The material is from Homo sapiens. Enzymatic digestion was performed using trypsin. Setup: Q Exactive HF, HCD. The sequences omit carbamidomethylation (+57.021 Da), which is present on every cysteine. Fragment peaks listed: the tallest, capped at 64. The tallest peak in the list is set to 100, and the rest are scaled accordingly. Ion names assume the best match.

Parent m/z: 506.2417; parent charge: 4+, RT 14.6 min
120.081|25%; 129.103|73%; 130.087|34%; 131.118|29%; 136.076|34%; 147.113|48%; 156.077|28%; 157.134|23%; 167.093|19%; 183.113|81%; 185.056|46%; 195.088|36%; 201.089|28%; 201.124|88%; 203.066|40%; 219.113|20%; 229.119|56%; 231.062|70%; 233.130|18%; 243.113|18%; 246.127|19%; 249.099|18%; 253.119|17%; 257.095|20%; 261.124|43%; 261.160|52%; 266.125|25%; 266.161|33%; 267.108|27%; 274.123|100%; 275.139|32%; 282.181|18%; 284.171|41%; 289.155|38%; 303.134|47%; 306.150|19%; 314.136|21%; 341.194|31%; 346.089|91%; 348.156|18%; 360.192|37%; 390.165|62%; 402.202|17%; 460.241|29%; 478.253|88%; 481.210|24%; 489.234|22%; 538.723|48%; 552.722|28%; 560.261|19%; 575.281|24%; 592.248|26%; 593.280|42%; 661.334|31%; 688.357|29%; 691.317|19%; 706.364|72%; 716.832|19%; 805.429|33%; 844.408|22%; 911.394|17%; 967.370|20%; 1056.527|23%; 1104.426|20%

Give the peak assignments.
147.113 = y1, 284.171 = y2, 341.194 = y3, 478.253 = y4, 593.280 = y5, 706.364 = y6, 805.429 = y7, 1056.527 = y10, 661.334 = y12++, 229.119 = b2, 129.103 = y1-H2O, 130.087 = y1-NH3, 266.161 = y2-H2O, 460.241 = y4-H2O, 688.357 = y6-H2O, 201.124 = a2, 346.089 = int. DDD

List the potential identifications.
LDDDLEHQGGHVLDHGHK (confidence 0.99)

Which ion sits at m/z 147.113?
m/z 147.113 represents y1, namely the last residue (K), charge 1+.